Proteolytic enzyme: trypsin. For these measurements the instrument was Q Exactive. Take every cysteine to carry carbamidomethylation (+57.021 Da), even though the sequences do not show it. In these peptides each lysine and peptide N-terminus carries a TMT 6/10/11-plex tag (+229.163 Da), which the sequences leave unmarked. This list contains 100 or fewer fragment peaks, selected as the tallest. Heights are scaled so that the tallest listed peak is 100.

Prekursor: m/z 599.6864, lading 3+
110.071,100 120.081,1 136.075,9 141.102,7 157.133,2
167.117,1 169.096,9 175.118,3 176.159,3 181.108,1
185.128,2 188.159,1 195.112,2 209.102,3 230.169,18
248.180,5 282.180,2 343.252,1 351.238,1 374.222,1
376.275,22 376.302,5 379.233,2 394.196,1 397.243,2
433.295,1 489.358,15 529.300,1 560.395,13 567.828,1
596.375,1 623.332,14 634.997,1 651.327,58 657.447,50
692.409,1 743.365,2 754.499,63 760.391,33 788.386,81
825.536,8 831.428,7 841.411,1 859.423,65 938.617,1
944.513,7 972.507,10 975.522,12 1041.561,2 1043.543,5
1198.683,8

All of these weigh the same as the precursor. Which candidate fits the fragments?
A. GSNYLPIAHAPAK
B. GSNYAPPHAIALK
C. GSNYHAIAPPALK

Option C, GSNYHAIAPPALK.

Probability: 99%
Annotation: 110.071 -> Imm-H, 788.386 -> b5, 859.423 -> b6, 754.499 -> y5, 651.327 -> b4, 657.447 -> y4, 760.391 -> a5, 376.275 -> y1, 230.169 -> whole tag, 489.358 -> y2, 623.332 -> a4, 560.395 -> y3, 972.507 -> b7, 169.096 -> int(AP), 136.075 -> Imm-Y, 825.536 -> y6, 944.513 -> a7, 831.428 -> a6, 141.102 -> int(AP-CO), 1043.543 -> b8, 209.102 -> int(HA), 195.112 -> int(PP), 379.233 -> int(IAPP), 157.133 -> int(AI-CO), 185.128 -> int(AI), 282.180 -> int(IAP), 938.617 -> y7, 374.222 -> b2, 841.411 -> b6-H2O, 167.117 -> int(PP-CO), 181.108 -> int(HA-CO)